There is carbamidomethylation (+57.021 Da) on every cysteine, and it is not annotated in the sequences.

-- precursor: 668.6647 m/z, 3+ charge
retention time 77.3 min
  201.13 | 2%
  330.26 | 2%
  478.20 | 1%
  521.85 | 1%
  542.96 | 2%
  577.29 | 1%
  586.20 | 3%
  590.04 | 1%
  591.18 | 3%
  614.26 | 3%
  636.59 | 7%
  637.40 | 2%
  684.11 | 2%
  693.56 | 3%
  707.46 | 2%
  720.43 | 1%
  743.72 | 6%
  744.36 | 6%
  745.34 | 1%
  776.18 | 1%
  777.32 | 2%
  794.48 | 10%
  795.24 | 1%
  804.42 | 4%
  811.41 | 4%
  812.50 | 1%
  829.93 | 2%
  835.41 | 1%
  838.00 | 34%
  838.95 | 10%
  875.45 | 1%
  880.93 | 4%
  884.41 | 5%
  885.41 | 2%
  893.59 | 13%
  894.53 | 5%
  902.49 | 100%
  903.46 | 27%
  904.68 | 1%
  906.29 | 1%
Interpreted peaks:
591.18 y4
777.32 y6
586.20 y9^2
693.56 y11^2
743.72 y12^2
794.48 y13^2
838.00 y14^2
902.49 y15^2
330.26 b3
614.26 b11^2
893.59 y15-H2O^2
Interpretation: SLESTTLTEK[Label:13C(6)15N(2)]EGEIYCK[Label:13C(6)15N(2)]
Estimated confidence: 99%
Modified residues: a heavy SILAC label on K10 and a heavy SILAC label on K17; Cleavages seen: 8 of 16; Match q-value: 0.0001; Organism: Homo sapiens; Observed mass: 2002.972 Da; Order taken from the database: S1-L2, L7-T8, E9-E11, G12-E13, I14-K17

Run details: The origin of the sample is Homo sapiens. Sample conditions: strain: RPE-1; material: cell lysate; extract: GFP nanotrap immunoprecipitation; silac channels: GFP (light), GFP-SNX3 (medium), GFP-SNX12 (heavy). The peptides result from digestion with trypsin. Acquisition: CID on LTQ Orbitrap Velos. Low-resolution MS/MS; allow 0.5 m/z on fragment masses.